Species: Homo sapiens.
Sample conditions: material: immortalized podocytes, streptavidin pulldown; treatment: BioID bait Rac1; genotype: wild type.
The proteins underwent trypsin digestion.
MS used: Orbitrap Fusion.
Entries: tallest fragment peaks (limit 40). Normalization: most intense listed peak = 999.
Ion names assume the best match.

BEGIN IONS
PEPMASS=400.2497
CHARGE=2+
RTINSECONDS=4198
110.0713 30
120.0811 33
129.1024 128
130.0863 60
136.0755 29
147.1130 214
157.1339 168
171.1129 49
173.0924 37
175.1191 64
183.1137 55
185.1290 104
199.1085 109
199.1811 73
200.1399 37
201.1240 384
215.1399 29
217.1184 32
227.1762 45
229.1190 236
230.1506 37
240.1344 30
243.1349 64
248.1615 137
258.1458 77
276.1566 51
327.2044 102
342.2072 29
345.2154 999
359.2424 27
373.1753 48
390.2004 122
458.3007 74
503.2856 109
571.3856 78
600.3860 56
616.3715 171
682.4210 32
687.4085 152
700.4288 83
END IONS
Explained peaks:
- y1, 147.1130
- y2, 248.1615
- y3, 345.2154
- y4, 458.3007
- y5, 571.3856
- y6, 700.4288
- b2, 229.1190
- b3, 342.2072
- y1-18, 129.1024
- y1-17, 130.0863
- y2-18, 230.1506
- y3-18, 327.2044
- y6-18, 682.4210
- a2, 201.1240
- int PT-28, 171.1129
- int PT, 199.1085
- int LI-28, 199.1811
- int EL-28, 215.1399
- int LI, 227.1762
- int EL, 243.1349
Candidate sequences: {"VELIPTK": "99%"}
Modified residues: none
Elemental formula: C37H66N8O11
Precursor mass error: -0.3 ppm
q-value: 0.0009
Measured neutral mass: 798.485 Da
Residues whose order the peaks leave open: none